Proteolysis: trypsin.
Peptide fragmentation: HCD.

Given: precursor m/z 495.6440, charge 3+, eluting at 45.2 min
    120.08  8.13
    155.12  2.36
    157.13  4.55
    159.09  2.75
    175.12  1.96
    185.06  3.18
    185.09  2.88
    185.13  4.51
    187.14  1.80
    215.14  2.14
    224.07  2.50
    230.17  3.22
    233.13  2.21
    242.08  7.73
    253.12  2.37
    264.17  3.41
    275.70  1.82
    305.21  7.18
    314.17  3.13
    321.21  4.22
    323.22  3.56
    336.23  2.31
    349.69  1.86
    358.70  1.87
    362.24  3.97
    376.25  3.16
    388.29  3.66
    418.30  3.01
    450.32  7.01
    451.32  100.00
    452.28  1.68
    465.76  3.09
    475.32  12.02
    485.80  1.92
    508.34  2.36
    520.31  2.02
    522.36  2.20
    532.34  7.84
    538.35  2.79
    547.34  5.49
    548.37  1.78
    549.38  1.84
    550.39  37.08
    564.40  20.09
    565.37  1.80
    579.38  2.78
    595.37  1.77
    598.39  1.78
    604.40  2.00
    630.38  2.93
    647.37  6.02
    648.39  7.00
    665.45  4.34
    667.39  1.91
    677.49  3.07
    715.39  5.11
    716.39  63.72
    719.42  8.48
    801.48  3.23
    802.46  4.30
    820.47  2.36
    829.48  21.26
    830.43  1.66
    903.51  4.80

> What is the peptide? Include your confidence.
[TMTpro]-IETATTLK[TMTpro] (99%)

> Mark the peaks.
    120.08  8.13 [unknown]
    155.12  2.36 [unknown]
    157.13  4.55 [unknown]
    159.09  2.75 [unknown]
    175.12  1.96 [unknown]
    185.06  3.18 [unknown]
    185.09  2.88 [unknown]
    185.13  4.51 [unknown]
    187.14  1.80 [unknown]
    215.14  2.14 [unknown]
    224.07  2.50 [unknown]
    230.17  3.22 [unknown]
    233.13  2.21 [unknown]
    242.08  7.73 [unknown]
    253.12  2.37 [unknown]
    264.17  3.41 [unknown]
    275.70  1.82 [unknown]
    305.21  7.18 [cleaved tag]
    314.17  3.13 [unknown]
    321.21  4.22 [unknown]
    323.22  3.56 [unknown]
    336.23  2.31 [unknown]
    349.69  1.86 [unknown]
    358.70  1.87 [unknown]
    362.24  3.97 [unknown]
    376.25  3.16 [unknown]
    388.29  3.66 [unknown]
    418.30  3.01 [b1]
    450.32  7.01 [unknown]
    451.32  100.00 [y1]
    452.28  1.68 [unknown]
    465.76  3.09 [unknown]
    475.32  12.02 [unknown]
    485.80  1.92 [unknown]
    508.34  2.36 [unknown]
    520.31  2.02 [unknown]
    522.36  2.20 [unknown]
    532.34  7.84 [unknown]
    538.35  2.79 [unknown]
    547.34  5.49 [b2]
    548.37  1.78 [unknown]
    549.38  1.84 [unknown]
    550.39  37.08 [unknown]
    564.40  20.09 [y2]
    565.37  1.80 [unknown]
    579.38  2.78 [unknown]
    595.37  1.77 [unknown]
    598.39  1.78 [unknown]
    604.40  2.00 [unknown]
    630.38  2.93 [b3-H2O]
    647.37  6.02 [unknown]
    648.39  7.00 [b3]
    665.45  4.34 [y3]
    667.39  1.91 [unknown]
    677.49  3.07 [unknown]
    715.39  5.11 [unknown]
    716.39  63.72 [unknown]
    719.42  8.48 [b4]
    801.48  3.23 [unknown]
    802.46  4.30 [b5-H2O]
    820.47  2.36 [b5]
    829.48  21.26 [unknown]
    830.43  1.66 [unknown]
    903.51  4.80 [b6-H2O]

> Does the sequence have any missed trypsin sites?
Zero.

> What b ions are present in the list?
b1, b2, b3, b4 and b5.

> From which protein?
Importin-11 (Ipo11, Q8K2V6), residues 533 to 540.